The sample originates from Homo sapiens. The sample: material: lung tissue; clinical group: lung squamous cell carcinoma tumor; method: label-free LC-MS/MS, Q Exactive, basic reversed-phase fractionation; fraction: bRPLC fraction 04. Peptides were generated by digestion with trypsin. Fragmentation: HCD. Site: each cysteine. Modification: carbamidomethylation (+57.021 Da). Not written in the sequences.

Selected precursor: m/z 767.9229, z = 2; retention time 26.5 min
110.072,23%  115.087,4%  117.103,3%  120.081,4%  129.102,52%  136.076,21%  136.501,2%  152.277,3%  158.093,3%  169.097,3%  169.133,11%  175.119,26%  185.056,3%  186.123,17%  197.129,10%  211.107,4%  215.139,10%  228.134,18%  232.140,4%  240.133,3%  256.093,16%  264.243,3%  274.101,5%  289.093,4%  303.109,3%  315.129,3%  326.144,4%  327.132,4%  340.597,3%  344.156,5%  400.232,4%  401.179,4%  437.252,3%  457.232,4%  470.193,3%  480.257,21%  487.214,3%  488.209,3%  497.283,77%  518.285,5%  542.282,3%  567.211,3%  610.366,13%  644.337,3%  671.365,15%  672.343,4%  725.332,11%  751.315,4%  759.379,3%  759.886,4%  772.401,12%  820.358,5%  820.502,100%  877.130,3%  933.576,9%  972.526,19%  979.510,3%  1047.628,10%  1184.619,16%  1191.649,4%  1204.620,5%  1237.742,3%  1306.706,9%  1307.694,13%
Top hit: (carb)-GKDGSNLPILPPQR (0.99)
Molecular formula: C66H111N21O21
Calculated mass: 1533.8263 Da
Mass error: +3.2 ppm
Matched intensity: 45%
Source protein: Myoferlin (MYOF, Q9NZM1)
Protein positions: 1273-1286
Residues the ladder does not order: G1-K2, N6-L7, P8-I9, P12-Q13
Peak assignments: y1-NH3 (158.093); y1 (175.119); int(NL) (228.134); b3-H2O (326.144); b3-NH3 (327.132); b3 (344.156); y3 (400.232); b4 (401.179); y4-NH3 (480.257); b5 (488.209); y4 (497.283); y5 (610.366); b13-NH3^2 (672.343); y7 (820.502); y9 (1047.628); y12 (1306.706)